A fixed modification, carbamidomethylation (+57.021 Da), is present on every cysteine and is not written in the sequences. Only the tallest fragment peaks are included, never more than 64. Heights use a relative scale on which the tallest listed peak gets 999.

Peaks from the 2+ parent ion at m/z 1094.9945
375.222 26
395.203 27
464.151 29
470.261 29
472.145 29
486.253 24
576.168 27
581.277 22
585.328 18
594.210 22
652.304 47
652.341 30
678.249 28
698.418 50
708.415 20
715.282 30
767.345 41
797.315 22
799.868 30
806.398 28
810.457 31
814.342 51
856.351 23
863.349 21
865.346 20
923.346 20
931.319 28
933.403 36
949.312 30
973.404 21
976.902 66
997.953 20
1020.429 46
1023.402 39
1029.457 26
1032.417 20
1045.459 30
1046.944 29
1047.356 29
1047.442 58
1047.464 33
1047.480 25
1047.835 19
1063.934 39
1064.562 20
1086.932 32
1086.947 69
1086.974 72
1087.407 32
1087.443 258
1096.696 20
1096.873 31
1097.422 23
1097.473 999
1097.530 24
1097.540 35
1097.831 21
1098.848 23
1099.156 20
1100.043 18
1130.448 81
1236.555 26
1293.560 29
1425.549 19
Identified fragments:
  375.222 y3
  486.253 b4
  585.328 b5
  698.418 b6
  1087.407 y8-NH3
Likeliest peptide: KVEEVLEEEEEEY(ph)VVEK
Probability correct: 90%
Close rivals: none close
Modifications: phosphorylation on Y13
Theoretical neutral mass: 2187.9712 Da
Error: +1.5 ppm
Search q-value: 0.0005
Taxon: Homo sapiens
Residues whose order the peaks leave open: K1-E4, E7-V14, V15-K17

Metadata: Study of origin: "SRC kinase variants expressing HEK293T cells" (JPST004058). Derived from Homo sapiens. Conditions of this sample: strain: HEK293T; material: cell lysate; extract: TiO2 phosphopeptide enrichment. The proteins had been digested by trypsin.